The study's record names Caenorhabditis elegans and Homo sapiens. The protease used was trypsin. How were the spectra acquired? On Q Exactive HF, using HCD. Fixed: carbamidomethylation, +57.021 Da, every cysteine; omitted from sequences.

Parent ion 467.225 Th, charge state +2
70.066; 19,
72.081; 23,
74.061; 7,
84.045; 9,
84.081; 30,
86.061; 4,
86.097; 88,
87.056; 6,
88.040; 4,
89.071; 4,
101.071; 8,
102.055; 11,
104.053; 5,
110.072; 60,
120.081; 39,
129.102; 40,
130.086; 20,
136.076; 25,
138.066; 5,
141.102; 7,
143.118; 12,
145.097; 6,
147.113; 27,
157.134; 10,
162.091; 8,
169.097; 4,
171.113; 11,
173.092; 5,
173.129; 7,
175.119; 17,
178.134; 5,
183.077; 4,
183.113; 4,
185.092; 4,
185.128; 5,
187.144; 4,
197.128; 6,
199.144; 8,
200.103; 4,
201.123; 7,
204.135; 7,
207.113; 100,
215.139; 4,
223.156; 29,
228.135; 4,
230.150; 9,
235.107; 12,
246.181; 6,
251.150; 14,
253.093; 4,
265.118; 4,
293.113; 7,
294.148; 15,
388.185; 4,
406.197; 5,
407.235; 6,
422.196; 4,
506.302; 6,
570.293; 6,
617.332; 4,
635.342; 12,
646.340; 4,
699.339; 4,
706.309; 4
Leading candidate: SFEYLM[+15.9949]K, very strong
Share of listed intensity explained: 56%; Bond coverage: 5 of 6; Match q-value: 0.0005; Protein match: S5 DRBM domain-containing protein (sel-1, G5EFG0); Protein positions: 350-356
Annotation: 84.045 imm E-H2O; 84.081 imm K-NH3; 86.097 imm L/I; 102.055 imm E; 104.053 imm M; 120.081 imm F; 129.102 y1-H2O; 130.086 y1-NH3; 136.076 imm Y; 147.113 y1; 207.113 a2; 230.150 y2-CH4SO; 235.107 b2; 265.118 EY-CO internal; 293.113 EY internal; 294.148 y2; 388.185 EYL-H2O internal; 406.197 EYL internal; 407.235 y3; 570.293 y4; 635.342 y5-CH4SO; 699.339 y5